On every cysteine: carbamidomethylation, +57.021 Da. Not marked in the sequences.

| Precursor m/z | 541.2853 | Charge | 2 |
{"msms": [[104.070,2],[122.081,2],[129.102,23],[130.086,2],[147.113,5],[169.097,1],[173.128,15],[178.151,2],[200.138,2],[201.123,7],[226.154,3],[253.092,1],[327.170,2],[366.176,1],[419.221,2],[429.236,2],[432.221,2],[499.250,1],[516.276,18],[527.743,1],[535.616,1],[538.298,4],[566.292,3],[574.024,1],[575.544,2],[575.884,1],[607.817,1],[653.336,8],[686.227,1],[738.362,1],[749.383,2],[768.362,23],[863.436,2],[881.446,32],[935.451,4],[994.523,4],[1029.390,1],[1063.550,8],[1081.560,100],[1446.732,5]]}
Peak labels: 147.113 = y1 +K; 419.221 = y4 +SGQ; 516.276 = y5 +P; 653.336 = y6 +H; 327.170 = y6^2; 768.362 = y7 +D; 881.446 = y8 +I; 994.523 = y9 +L; 201.123 = b2 +SL; 429.236 = b4 +ID; 566.292 = b5 +H; 935.451 = b9; 129.102 = y1-18; 130.086 = y1-17; 499.250 = y5-17; 863.436 = y8-18; 432.221 = y8-18^2; 173.128 = a2; 538.298 = a5; 1081.560 = precursor; 253.092 = DH internal; 366.176 = IDH internal
Suggested sequence: SLIDHPSGQK
Posterior probability: 99%
Other candidates: n/a
Chemical formula: C46H76N14O16
Share of listed intensity explained: 87%
Bonds covered: 7 of 9
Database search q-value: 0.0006
Protein: Protein SEC13 homolog (SEC13, P55735)
Taxon: Homo sapiens
Measured neutral mass: 1080.556 Da

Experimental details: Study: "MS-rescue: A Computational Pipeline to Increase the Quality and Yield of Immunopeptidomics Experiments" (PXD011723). Biological source: Homo sapiens. Sample preparation did not include digestion with a protease. Tandem mass spectra were obtained on Orbitrap Fusion Lumos.